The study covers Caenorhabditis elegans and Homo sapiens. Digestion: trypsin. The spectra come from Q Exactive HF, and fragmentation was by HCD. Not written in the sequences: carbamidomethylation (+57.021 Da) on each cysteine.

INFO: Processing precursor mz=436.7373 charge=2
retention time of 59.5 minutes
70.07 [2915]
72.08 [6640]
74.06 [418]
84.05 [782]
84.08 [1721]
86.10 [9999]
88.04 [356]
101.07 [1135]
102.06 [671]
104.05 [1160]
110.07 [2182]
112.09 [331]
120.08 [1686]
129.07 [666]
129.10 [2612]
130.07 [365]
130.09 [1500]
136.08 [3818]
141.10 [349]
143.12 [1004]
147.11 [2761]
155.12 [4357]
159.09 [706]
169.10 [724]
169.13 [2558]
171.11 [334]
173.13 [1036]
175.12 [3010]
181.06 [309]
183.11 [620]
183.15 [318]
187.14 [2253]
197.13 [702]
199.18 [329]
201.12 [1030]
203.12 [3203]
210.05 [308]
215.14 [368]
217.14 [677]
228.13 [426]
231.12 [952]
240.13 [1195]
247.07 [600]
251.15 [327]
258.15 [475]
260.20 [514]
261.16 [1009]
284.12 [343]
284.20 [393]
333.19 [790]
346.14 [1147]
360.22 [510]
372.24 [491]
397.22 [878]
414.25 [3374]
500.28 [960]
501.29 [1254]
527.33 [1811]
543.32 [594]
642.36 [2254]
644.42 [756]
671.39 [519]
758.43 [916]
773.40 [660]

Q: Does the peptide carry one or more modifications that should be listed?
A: Modifications to report: none.

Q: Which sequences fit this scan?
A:
#1 VMDIPAAR - 99%

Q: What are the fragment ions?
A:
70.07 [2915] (imm P)
72.08 [6640] (imm V)
74.06 [418] (none)
84.05 [782] (none)
84.08 [1721] (none)
86.10 [9999] (imm L/I)
88.04 [356] (imm D)
101.07 [1135] (none)
102.06 [671] (none)
104.05 [1160] (imm M)
110.07 [2182] (none)
112.09 [331] (imm R-NH3)
120.08 [1686] (none)
129.07 [666] (none)
129.10 [2612] (none)
130.07 [365] (none)
130.09 [1500] (none)
136.08 [3818] (none)
141.10 [349] (internal PA-CO)
143.12 [1004] (none)
147.11 [2761] (none)
155.12 [4357] (none)
159.09 [706] (none)
169.10 [724] (internal PA)
169.13 [2558] (none)
171.11 [334] (none)
173.13 [1036] (none)
175.12 [3010] (y1)
181.06 [309] (none)
183.11 [620] (none)
183.15 [318] (none)
187.14 [2253] (none)
197.13 [702] (none)
199.18 [329] (none)
201.12 [1030] (none)
203.12 [3203] (a2)
210.05 [308] (none)
215.14 [368] (none)
217.14 [677] (none)
228.13 [426] (none)
231.12 [952] (b2)
240.13 [1195] (internal PAA)
247.07 [600] (internal MD)
251.15 [327] (none)
258.15 [475] (none)
260.20 [514] (none)
261.16 [1009] (none)
284.12 [343] (none)
284.20 [393] (none)
333.19 [790] (none)
346.14 [1147] (b3)
360.22 [510] (none)
372.24 [491] (none)
397.22 [878] (y4-NH3)
414.25 [3374] (y4)
500.28 [960] (none)
501.29 [1254] (none)
527.33 [1811] (y5)
543.32 [594] (none)
642.36 [2254] (y6)
644.42 [756] (none)
671.39 [519] (none)
758.43 [916] (none)
773.40 [660] (y7)

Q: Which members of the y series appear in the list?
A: y1, y4, y5, y6 and y7.

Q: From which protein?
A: [acyl-carrier-protein] S-malonyltransferase (mcat-1, Q8ITY6, Caenorhabditis elegans), residues 112 to 119.